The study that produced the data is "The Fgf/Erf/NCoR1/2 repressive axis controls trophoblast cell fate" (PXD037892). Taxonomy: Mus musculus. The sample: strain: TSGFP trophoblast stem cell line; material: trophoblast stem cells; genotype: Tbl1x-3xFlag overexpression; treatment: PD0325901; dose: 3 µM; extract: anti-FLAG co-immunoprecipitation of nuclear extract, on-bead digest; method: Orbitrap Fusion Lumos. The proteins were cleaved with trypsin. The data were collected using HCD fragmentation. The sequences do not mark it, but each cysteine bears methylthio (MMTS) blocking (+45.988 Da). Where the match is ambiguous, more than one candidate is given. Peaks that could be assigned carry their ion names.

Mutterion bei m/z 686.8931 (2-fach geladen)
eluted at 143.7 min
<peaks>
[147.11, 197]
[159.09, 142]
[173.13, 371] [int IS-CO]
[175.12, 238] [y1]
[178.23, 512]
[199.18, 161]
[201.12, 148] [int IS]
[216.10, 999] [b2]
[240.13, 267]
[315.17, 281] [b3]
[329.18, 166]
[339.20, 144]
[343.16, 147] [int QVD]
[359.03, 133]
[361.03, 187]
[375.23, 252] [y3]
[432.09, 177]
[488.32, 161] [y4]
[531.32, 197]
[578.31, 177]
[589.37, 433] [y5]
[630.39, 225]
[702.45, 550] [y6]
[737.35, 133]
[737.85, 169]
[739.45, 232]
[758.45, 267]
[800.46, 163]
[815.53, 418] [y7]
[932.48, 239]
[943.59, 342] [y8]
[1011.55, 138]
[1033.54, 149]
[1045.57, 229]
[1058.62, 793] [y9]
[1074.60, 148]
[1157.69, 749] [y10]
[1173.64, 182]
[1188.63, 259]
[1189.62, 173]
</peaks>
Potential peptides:
1) SQVDQLLTISLR - 99%
PTMs: none; Formula: C59H105N17O20; Backbone bonds with an ion: 9 of 11; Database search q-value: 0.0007; Residues the ladder does not order: S1-Q2, S10-L11